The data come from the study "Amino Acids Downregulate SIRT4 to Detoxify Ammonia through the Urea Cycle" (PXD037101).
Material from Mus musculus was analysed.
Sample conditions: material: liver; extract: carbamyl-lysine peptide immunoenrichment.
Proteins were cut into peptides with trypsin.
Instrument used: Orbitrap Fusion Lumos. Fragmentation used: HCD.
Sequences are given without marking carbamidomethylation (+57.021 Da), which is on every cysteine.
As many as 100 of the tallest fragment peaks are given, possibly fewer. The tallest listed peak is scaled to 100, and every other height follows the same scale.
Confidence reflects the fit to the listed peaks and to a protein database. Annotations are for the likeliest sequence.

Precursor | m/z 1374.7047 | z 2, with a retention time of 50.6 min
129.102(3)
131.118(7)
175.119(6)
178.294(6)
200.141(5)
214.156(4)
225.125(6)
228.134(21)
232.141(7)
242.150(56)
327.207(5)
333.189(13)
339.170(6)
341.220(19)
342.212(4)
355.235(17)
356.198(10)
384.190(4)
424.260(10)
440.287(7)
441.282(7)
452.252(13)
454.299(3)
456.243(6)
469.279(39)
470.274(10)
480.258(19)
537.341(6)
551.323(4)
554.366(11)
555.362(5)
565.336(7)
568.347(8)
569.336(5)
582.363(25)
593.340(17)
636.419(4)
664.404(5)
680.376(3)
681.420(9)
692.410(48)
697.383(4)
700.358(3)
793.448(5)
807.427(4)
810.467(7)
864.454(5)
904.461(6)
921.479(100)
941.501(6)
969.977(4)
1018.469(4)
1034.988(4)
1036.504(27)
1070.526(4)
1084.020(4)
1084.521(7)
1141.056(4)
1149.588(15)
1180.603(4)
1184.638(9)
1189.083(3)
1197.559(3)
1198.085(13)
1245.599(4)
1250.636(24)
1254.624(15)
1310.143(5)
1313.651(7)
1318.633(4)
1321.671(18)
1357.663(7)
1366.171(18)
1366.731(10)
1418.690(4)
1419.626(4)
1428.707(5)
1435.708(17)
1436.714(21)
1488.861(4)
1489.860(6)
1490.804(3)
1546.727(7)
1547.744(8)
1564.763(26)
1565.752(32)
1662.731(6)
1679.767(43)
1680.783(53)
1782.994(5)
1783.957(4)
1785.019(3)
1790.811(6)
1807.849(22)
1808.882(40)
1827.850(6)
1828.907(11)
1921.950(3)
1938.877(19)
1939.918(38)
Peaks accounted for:
ion	m/z
y1	175.119
y2	232.141
y3	333.189
y4	480.258
y5	593.340
y6	692.410
y7	807.427
y8	864.454
y9	921.479
y10	1036.504
y11	1149.588
y12	1250.636
y13	1321.671
y14	1435.708
y15	1564.763
y16	1679.767
y17	1807.849
y17^2+	904.461
y18^2+	969.977
y20^2+	1084.020
b2	242.150
b3	355.235
b4	469.279
b5	582.363
b6	681.420
b7	810.467
b8	941.501
b10	1184.638
b11	1313.651
y14-NH3	1418.690
y15-H2O	1546.727
y15-NH3	1547.744
y16-NH3	1662.731
y22-NH3^2+	1189.083
y23-NH3^2+	1245.599
b2-NH3	225.125
b4-NH3	452.252
b5-NH3	565.336
b6-NH3	664.404
b7-NH3	793.448
a2	214.156
a4	441.282
a5	554.366
precursor-NH3^2+	1366.171
int LN-CO	200.141
int LN	228.134
int LNI	341.220
int LNIV	440.287
int NIVE	456.243
y20^2+ M+1	1084.521
y14 M+1	1436.714
y16 M+1	1680.783
Matches:
1) LQLNIVEMKDENATLDGGDVLFTGR (prob. 0.99)
Mods: none; Chemical formula: C118H194N32O41S; Theoretical neutral mass: 2747.3800 Da; Matched intensity: 69%; Bonds covered: 23 of 24; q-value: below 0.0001; Protein match: N(G),N(G)-dimethylarginine dimethylaminohydrolase 1 (Ddah1, Q9CWS0); Organism: Mus musculus; Precursor neutral mass: 2747.395 Da; Stretches of unproven order: L1-Q2